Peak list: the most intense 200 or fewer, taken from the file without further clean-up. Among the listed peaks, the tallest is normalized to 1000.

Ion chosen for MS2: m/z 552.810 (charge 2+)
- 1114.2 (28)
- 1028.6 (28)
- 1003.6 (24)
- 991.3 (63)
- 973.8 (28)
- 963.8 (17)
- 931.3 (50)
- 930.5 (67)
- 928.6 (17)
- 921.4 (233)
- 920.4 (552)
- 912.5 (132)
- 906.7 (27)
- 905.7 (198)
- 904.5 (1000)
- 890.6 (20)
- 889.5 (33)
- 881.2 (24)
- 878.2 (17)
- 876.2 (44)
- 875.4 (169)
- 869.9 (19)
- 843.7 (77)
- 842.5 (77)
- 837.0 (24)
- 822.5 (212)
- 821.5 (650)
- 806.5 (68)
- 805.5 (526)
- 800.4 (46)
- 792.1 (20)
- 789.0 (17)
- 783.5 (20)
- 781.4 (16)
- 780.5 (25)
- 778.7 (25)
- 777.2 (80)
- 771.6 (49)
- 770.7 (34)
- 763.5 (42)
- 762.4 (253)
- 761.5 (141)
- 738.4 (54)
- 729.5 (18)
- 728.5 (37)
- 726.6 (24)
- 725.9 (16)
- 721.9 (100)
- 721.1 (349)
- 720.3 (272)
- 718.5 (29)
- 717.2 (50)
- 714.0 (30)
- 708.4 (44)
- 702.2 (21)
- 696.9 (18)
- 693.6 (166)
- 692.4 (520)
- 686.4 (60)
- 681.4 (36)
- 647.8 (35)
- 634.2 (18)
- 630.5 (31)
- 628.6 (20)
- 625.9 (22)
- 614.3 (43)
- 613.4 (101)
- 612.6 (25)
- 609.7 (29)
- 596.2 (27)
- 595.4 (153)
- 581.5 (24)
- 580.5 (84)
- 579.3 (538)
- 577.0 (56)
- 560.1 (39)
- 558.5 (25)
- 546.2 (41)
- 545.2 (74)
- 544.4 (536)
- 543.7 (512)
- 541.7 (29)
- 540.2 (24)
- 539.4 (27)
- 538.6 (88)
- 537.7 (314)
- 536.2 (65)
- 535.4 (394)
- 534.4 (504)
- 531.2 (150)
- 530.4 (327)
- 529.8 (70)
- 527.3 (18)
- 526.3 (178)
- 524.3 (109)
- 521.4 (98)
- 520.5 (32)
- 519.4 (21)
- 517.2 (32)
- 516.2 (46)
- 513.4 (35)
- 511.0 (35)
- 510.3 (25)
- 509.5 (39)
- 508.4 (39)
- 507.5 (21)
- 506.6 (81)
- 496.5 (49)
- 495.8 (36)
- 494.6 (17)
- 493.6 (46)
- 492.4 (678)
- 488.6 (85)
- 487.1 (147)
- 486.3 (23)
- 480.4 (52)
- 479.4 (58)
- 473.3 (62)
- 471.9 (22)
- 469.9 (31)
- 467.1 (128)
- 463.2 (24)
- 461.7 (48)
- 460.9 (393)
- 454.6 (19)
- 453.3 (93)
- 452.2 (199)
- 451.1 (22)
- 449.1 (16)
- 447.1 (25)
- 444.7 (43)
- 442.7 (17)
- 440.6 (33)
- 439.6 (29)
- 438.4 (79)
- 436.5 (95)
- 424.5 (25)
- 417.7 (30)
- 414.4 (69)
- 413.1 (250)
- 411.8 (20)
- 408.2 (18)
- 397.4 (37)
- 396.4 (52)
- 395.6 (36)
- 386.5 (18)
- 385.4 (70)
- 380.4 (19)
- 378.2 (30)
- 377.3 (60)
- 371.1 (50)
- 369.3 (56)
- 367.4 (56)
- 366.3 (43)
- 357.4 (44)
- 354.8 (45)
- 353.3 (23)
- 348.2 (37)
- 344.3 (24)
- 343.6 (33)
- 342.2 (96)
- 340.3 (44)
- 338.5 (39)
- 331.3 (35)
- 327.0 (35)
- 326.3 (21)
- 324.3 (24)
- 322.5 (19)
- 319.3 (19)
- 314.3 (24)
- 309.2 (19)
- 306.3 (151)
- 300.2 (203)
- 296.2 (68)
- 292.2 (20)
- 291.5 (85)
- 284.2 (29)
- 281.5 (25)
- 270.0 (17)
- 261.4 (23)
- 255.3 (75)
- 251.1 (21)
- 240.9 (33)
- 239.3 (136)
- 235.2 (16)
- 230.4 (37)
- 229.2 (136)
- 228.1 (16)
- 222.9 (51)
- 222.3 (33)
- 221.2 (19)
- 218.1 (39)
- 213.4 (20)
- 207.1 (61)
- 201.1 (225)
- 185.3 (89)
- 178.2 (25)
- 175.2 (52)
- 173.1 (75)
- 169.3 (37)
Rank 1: TVVIISDAMR
Est. probability: 0.99
Lower-ranked matches: none
Modifications: none
Formula: C47H85N13O15S
Calculated monoisotopic mass: 1103.6009 Da
Bonds covered: 9 of 9
Precursor neutral mass: 1103.605 Da
Peak annotations: 175.2 y1 | 306.3 y2 | 377.3 y3 | 492.4 y4 | 579.3 y5 | 692.4 y6 | 805.5 y7 | 904.5 y8 | 1003.6 y9 | 201.1 b2 | 300.2 b3 | 413.1 b4 | 526.3 b5 | 613.4 b6 | 728.5 b7 | 930.5 b9 | 595.4 b6-H2O | 912.5 b9-H2O | 543.7 precursor-H2O^2+ | 493.6 y4 13C | 527.3 b5 13C | 596.2 b6-H2O 13C | 614.3 b6 13C | 729.5 b7 13C | 806.5 y7 13C | 905.7 y8 13C

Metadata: Seven gut bacterial species were grown in YCFA medium with wheat straw fiber or fructose as single cultures, pairwise cultures and four-member consortia to test how community partners reshape each species' proteome. Cell pellets and culture supernatants were profiled by GeLC-MS/MS or fractionated shotgun proteomics. Proteins were proteolysed with trypsin. Acquired with CID fragmentation. Expect fragment mass errors of up to 0.5 m/z.